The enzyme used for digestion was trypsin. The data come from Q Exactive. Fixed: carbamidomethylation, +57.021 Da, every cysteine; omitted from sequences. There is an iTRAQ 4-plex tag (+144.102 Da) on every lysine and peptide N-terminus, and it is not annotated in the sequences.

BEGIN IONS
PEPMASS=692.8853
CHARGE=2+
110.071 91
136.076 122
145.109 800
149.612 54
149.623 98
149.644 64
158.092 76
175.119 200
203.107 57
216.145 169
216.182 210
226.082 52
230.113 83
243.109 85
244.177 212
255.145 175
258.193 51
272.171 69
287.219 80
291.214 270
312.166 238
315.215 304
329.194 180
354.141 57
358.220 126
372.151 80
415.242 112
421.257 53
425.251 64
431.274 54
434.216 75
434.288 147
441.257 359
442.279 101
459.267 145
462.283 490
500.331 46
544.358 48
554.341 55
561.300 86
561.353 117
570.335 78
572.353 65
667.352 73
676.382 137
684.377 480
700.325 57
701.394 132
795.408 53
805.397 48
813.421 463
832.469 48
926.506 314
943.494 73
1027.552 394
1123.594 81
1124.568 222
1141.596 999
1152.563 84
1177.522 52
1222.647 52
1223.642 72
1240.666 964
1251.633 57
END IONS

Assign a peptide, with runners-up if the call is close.
VNTIENQIGPR (secure)

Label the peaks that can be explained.
175.119  y1+
272.171  y2+
329.194  y3+
442.279  y4+
570.335  y5+
684.377  y6+
813.421  y7+
926.506  y8+
1027.552  y9+
1141.596  y10+
244.177  b1+
358.220  b2+
459.267  b3+
572.353  b4+
701.394  b5+
943.494  b7+
158.092  y1-NH3+
255.145  y2-NH3+
312.166  y3-NH3+
425.251  y4-NH3+
667.352  y6-NH3+
795.408  y7-H2O+
1123.594  y10-H2O+
1124.568  y10-NH3+
441.257  b3-H2O+
554.341  b4-H2O+
216.182  a1+
431.274  a3+
544.358  a4+
243.109  internal NQ
354.141  internal ENQ-H2O
372.151  internal ENQ
145.109  cleaved tag

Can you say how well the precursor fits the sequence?
The theoretical m/z is 692.8869, which gives an error of -2.3 ppm.

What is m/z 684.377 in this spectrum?
The ion y6+ gives the peak at m/z 684.377; it corresponds to the last 6 residues (NQIGPR), charge 1+.